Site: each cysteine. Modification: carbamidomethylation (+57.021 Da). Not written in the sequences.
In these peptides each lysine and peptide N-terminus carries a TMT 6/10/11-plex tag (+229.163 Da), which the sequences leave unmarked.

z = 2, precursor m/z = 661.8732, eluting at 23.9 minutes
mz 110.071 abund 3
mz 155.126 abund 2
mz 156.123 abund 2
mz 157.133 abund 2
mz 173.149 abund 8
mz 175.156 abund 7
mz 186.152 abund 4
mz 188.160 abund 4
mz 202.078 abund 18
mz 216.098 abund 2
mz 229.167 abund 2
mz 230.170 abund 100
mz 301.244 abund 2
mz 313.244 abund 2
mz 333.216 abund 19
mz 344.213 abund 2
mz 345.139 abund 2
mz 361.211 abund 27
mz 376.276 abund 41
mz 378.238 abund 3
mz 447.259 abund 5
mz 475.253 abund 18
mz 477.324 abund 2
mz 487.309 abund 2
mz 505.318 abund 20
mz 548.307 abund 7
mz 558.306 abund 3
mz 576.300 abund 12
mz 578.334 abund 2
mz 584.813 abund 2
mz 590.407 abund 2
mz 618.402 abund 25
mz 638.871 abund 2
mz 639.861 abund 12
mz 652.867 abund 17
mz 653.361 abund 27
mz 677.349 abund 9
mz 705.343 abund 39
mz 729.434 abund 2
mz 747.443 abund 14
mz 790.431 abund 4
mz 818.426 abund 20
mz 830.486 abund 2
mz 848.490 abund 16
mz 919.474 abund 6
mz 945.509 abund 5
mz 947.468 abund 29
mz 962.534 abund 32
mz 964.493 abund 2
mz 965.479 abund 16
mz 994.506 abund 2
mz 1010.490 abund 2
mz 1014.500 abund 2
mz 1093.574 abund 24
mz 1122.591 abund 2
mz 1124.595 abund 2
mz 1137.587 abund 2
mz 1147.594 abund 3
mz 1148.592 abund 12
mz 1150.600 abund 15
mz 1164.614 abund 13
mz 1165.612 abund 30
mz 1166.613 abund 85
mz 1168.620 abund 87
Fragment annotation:
y1+ +K 376.276
y2+ +E 505.318
y3+ +L 618.402
y4+ +E 747.443
y5+ +T 848.490
y6+ +N 962.534
b1+ +M 361.211
b2+ +N 475.253
b3+ +T 576.300
b4+ +E 705.343
b5+ +L 818.426
b6+ +E 947.468
y2-H2O+ 487.309
y4-H2O+ 729.434
y5-H2O+ 830.486
y6-NH3+ 945.509
a1+ 333.216
a2+ 447.259
a3+ 548.307
a4+ 677.349
a5+ 790.431
a6+ 919.474
precursor-H2O++ 652.867
precursor-NH3++ 653.361
int NT 216.098
int NTE 345.139
cleaved tag 230.170
Shortlist:
#1 MNTELEK	almost certain
Error: +0.1 ppm
Intensity explained: 57%
Cleavages seen: 6 of 6
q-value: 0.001

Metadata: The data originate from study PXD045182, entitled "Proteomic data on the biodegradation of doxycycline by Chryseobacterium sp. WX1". This sample is of Chryseobacterium sp. P567 origin. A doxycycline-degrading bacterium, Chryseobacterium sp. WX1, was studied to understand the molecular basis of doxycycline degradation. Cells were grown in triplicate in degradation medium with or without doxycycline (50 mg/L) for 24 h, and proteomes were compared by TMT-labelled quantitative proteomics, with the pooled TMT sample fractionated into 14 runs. Conditions of this sample: strain: WX1; material: cells; time: 24 h; medium: doxycycline degradation medium. The proteins were cleaved with trypsin. Tandem mass spectra were obtained on Orbitrap Exploris 480 by means of HCD fragmentation.